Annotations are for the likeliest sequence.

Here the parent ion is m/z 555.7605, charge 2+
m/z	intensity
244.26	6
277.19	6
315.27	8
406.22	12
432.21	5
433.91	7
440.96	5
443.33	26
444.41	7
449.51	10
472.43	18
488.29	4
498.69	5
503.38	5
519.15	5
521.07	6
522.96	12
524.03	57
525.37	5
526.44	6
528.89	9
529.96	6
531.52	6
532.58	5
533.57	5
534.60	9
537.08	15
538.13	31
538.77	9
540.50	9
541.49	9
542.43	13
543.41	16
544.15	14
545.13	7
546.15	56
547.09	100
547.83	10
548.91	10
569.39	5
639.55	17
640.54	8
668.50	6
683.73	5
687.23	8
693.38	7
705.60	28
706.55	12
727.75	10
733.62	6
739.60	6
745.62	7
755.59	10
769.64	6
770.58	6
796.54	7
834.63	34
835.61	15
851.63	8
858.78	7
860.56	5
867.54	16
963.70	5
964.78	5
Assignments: 244.26 is y2 +PK; 315.27 is y3 +A; 443.33 is y5 +GA; 542.43 is y6 +V; 705.60 is y7 +Y; 834.63 is y8 +E; 963.70 is y9 +E; 277.19 is b2 +M[+15.9949]E; 406.22 is b3 +E; 569.39 is b4 +Y; 668.50 is b5 +V; 796.54 is b7 +GA; 867.54 is b8 +A; 525.37 is y6-NH3; 547.09 is precursor-H2O++; 444.41 is y5 isotope; 706.55 is y7 isotope; 835.61 is y8 isotope
Ranking: {"M[+15.9949]EEYVGAAPK": "99%"}
Explained intensity: 39% | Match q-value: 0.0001 | Neutral mass: 1109.506 Da | Residues whose order the peaks leave open: G6-A7, P9-K10

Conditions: The analysed material came from Selaginella moellendorffii. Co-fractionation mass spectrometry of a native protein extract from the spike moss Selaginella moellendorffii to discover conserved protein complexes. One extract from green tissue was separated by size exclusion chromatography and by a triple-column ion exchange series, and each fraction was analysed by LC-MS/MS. Recorded for this sample: run type: fraction series; material: green tissue; extract: native protein extract, size exclusion chromatography; fraction: SEC fraction 20. Digestion protease: trypsin. The instrument in this experiment was Orbitrap Fusion Lumos. Low-resolution MS/MS; allow 0.5 m/z on fragment masses.